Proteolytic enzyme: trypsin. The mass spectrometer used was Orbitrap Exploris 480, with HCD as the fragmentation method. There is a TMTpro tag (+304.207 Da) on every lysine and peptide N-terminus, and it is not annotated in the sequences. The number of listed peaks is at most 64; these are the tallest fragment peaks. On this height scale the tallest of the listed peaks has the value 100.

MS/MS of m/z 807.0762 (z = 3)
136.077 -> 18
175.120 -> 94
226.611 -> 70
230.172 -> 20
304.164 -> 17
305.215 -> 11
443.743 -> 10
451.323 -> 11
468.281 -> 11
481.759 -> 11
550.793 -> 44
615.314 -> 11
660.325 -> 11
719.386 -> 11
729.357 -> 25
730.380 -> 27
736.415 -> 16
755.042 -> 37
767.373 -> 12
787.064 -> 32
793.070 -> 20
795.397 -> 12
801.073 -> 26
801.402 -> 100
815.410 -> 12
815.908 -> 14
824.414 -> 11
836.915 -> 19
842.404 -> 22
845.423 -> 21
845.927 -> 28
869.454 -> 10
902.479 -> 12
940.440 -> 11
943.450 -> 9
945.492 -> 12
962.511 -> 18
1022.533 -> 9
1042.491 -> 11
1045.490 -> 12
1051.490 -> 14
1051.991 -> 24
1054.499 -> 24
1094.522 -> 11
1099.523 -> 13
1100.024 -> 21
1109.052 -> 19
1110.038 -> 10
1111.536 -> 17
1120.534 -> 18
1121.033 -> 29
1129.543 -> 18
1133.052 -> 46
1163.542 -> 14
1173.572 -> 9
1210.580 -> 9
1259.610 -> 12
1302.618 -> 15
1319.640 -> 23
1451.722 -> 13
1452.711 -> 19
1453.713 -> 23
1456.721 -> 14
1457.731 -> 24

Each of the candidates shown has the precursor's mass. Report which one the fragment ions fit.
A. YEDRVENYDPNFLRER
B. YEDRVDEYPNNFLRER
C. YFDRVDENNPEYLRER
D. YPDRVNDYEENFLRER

Answer: C (YFDRVDENNPEYLRER). In terms of matched b and y ions, the counts are 5 for A, 4 for B, 16 for C and 4 for D.

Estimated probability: 0.99
Peak assignments:
- 801.402: prec-NH3 3+
- 175.120: y_1
- 550.793: b_6 2+
- 845.927: y_13 2+ iso1
- 730.380: b_3
- 801.073: prec-H2O 3+
- 729.357: b_9 2+
- 1319.640: y_10
- 842.404: b_11 2+
- 845.423: y_13 2+
- 836.915: y_13-NH3 2+
- 136.077: immonium Y
- 962.511: y_7
- 304.164: y_2
- 736.415: y_5
- 1302.618: y_10-NH3
- 945.492: y_7-NH3
- 767.373: y_12 2+
- 719.386: y_5-NH3
- 305.215: cleaved tag
- 615.314: b_7 2+
- 660.325: y_10 2+
- 468.281: b_1
- 481.759: y_7 2+
- 869.454: b_4-NH3
- 443.743: b_4 2+
- 1173.572: y_9-NH3